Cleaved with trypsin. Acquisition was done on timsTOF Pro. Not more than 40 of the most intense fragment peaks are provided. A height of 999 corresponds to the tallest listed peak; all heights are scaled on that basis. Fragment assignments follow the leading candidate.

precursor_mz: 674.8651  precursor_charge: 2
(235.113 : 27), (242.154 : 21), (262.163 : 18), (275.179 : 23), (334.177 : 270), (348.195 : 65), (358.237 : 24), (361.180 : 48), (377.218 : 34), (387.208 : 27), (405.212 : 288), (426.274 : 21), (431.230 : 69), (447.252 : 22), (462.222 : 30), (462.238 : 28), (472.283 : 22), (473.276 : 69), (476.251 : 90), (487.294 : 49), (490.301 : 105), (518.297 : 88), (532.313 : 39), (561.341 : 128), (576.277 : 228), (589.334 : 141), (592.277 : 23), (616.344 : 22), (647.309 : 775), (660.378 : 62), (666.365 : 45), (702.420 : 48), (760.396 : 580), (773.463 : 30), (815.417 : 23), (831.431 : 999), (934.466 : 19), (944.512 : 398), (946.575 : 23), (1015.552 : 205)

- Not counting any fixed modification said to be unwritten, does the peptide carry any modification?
  None.

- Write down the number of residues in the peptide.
  13 residues in total.

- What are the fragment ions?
  361.180  y3
462.238  y4
576.277  y5
647.309  y6
760.396  y7
831.431  y8
944.512  y9
1015.552  y10
334.177  b3
405.212  b4
518.297  b5
589.334  b6
702.420  b7
773.463  b8
387.208  b4-H2O
377.218  a4
490.301  a5
561.341  a6
348.195  LYA internal

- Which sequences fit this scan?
  GLYALALANTGER, probability 99%

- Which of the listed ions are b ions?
  b3, b4, b5, b6, b7 and b8.